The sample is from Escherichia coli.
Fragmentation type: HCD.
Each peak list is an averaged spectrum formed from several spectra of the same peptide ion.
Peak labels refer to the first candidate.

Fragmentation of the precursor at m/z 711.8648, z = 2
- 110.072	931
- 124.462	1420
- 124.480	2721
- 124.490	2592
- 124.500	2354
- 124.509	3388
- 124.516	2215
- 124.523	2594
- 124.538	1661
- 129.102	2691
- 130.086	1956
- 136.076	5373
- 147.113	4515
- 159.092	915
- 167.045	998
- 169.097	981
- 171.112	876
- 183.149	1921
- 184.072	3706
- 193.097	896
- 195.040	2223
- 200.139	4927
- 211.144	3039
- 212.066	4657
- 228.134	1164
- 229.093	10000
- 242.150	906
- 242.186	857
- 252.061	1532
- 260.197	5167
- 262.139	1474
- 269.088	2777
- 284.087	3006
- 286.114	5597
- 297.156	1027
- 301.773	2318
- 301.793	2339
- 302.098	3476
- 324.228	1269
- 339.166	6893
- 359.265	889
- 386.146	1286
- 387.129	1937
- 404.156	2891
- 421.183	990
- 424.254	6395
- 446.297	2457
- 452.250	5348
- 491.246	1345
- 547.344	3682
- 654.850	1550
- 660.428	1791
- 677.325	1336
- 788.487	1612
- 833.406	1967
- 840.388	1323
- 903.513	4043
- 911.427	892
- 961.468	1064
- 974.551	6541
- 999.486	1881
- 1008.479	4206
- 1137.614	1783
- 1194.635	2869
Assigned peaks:
- 147.113: y1
- 260.197: y2
- 359.265: y3
- 446.297: y4
- 547.344: y5
- 660.428: y6
- 788.487: y7
- 903.513: y8
- 974.551: y9
- 1137.614: y10
- 1194.635: y11
- 229.093: b2
- 286.114: b3
- 129.102: y1-H2O
- 130.086: y1-NH3
- 242.186: y2-H2O
- 212.066: b2-NH3
- 269.088: b3-NH3
- 242.150: QI internal
- 136.076: Imm-Y
Proposed sequence: NNGYADQITSVLK (confidence 99%)
PTMs: none
Molecular formula: C61H99N17O22
Calculated mass: 1421.7151 Da
Protein match: Bifunctional aldehyde-alcohol dehydrogenase AdhE (adhE, P0A9Q7)
Residues the ladder does not order: none